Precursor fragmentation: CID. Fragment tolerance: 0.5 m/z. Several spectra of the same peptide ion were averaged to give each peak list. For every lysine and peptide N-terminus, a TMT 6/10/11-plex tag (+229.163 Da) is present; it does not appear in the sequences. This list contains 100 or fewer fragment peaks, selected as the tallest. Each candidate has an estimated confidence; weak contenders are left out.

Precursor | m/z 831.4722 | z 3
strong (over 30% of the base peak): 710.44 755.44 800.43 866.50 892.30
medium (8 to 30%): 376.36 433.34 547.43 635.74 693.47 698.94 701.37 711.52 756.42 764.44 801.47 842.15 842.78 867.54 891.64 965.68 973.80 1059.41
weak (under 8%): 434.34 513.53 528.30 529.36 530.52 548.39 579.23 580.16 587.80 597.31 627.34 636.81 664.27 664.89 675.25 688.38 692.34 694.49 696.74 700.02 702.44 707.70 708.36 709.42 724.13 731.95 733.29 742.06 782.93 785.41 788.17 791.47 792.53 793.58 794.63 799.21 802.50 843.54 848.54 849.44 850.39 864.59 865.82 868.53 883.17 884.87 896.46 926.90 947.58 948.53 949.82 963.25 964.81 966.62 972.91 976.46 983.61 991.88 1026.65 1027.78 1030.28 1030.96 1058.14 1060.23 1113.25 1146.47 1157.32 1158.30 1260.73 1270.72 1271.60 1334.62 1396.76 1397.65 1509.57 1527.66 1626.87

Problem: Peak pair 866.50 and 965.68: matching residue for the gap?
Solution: The separation is 99.18, consistent with valine (V) at residue mass 99.07.

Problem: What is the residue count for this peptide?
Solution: 19 residues in total.

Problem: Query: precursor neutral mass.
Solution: 2491.395 Da = 3 × (m/z − 1.00728).

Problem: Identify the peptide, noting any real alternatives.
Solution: NMIIVPEMIGSIVGVYNGK
Estimated confidence: 99%
Alternative assignments: n/a

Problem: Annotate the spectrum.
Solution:
376.36: y1
433.34: y2
434.34: y2 13C
547.43: y3
548.39: y3 13C
635.74: b9^2+
693.47: y4-NH3
694.49: y4-NH3 13C
698.94: b11-H2O^2+
701.37: b4
702.44: b4 13C
710.44: y4
711.52: y4 13C
755.44: b12-H2O^2+
764.44: b12^2+
791.47: y5-H2O
792.53: y5-NH3
793.58: y5-NH3 13C
800.43: b5
801.47: b5 13C
842.78: b14^2+
848.54: y6-H2O
866.50: y6
867.54: y6 13C
892.30: b15^2+
947.58: y7-H2O
948.53: y7-NH3
965.68: y7
966.62: y7 13C
973.80: b16^2+
1026.65: b7
1027.78: b7 13C
1059.41: b18^2+
1270.72: b9
1271.60: b9 13C
1396.76: b11-H2O
1397.65: b11-H2O 13C
1626.87: b13

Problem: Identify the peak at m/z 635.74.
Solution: Peak m/z 635.74 -> b9^2+: the first 9 residues (NMIIVPEMI), charge 2+.

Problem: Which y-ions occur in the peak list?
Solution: y1, y2, y3, y4, y6 and y7.